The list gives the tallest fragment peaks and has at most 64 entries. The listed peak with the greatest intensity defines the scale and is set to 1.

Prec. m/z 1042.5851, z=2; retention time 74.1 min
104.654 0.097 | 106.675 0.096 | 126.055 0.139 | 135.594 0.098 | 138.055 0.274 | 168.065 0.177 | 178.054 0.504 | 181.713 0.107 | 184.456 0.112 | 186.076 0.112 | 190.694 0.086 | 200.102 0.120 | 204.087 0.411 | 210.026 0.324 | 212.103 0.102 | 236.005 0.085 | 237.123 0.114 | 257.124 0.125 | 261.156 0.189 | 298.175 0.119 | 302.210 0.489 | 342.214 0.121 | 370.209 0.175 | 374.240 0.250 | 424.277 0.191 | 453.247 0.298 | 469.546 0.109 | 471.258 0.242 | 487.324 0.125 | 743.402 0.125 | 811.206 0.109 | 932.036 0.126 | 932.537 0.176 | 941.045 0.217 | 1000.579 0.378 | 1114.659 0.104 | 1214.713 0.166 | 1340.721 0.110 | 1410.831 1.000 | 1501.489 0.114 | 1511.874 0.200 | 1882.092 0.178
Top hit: LGAQTPVTISANQIILNK with O-linked sugar of composition HexNAc1 (+203.079 Da) (unlocalised)
Reliability: fairly confident
Measured neutral mass: 2083.156 Da
Peaks accounted for:
138.055	HexNAc fragment
168.065	HexNAc-2H2O
186.076	HexNAc-H2O
200.102	internal AQ
204.087	HexNAc
257.124	internal GAQ
261.156	y2
298.175	internal TPV
342.214	a4
370.209	b4
374.240	y3
453.247	b5-H2O
471.258	b5
487.324	y4
941.045	Y0²⁺
1000.579	y9
1214.713	y11
1410.831	y13
1511.874	y14

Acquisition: The sample was taken from Homo sapiens. Sample details: strain: NB4; material: cells; extract: neutravidin pulldown of biotinylated proteins; method: BioID, label-free DDA, Q Exactive HF-X. The digestion used trypsin. Fragmentation mode: HCD.